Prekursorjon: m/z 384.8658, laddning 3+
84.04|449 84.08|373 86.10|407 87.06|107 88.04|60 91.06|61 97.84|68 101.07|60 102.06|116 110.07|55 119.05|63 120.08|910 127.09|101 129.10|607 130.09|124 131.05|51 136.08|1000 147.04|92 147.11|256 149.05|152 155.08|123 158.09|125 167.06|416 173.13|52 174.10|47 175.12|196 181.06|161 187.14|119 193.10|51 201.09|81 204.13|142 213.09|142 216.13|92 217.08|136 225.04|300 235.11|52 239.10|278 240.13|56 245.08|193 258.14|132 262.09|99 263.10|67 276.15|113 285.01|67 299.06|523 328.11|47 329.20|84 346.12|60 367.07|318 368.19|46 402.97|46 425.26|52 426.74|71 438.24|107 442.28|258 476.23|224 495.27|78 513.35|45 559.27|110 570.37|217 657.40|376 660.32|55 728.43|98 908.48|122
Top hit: YNM[Oxidation]ASGPIRK [0.99]
Molecular formula: C49H81N15O15S | Theoretical neutral mass: 1151.5757 Da | Matched intensity: 34% | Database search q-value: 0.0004 | Organism: Flavobacterium johnsoniae | Order not shown by the fragments: P7-R9
Identified fragments:
84.04|449(?) 84.08|373(immonium K-17) 86.10|407(immonium L/I) 87.06|107(immonium N) 88.04|60(?) 91.06|61(?) 97.84|68(?) 101.07|60(?) 102.06|116(?) 110.07|55(?) 119.05|63(?) 120.08|910(?) 127.09|101(?) 129.10|607(y1-18) 130.09|124(y1-17) 131.05|51(?) 136.08|1000(immonium Y) 147.04|92(?) 147.11|256(y1) 149.05|152(?) 155.08|123(?) 158.09|125(?) 167.06|416(?) 173.13|52(?) 174.10|47(?) 175.12|196(?) 181.06|161(?) 187.14|119(?) 193.10|51(?) 201.09|81(?) 204.13|142(?) 213.09|142(?) 216.13|92(?) 217.08|136(?) 225.04|300(?) 235.11|52(?) 239.10|278(?) 240.13|56(?) 245.08|193(?) 258.14|132(?) 262.09|99(?) 263.10|67(?) 276.15|113(?) 285.01|67(?) 299.06|523(?) 328.11|47(?) 329.20|84(y6^2+) 346.12|60(?) 367.07|318(?) 368.19|46(?) 402.97|46(?) 425.26|52(?) 426.74|71(?) 438.24|107(y8^2+) 442.28|258(?) 476.23|224(?) 495.27|78(y9^2+) 513.35|45(y4) 559.27|110(?) 570.37|217(y5) 657.40|376(y6) 660.32|55(?) 728.43|98(y7) 908.48|122(?)

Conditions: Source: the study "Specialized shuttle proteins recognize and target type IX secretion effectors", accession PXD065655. Species sampled: Flavobacterium johnsoniae. The study asks which PorP/SprF-like shuttle proteins recognize Type B C-terminal domains (CTDs) of type IX secretion substrates in Flavobacterium johnsoniae. Strains producing sfGFP fused to various CTDs, or periplasmic sfGFP as a control, were cross-linked and anti-GFP pull-downs were analysed by label-free quantitative proteomics, with three biological replicates each injected three times. The proteins had been digested by trypsin. MS/MS acquired on Q Exactive Plus. The peak lists were processed by MaxQuant, which moves fragments of known charge to their 1+ m/z.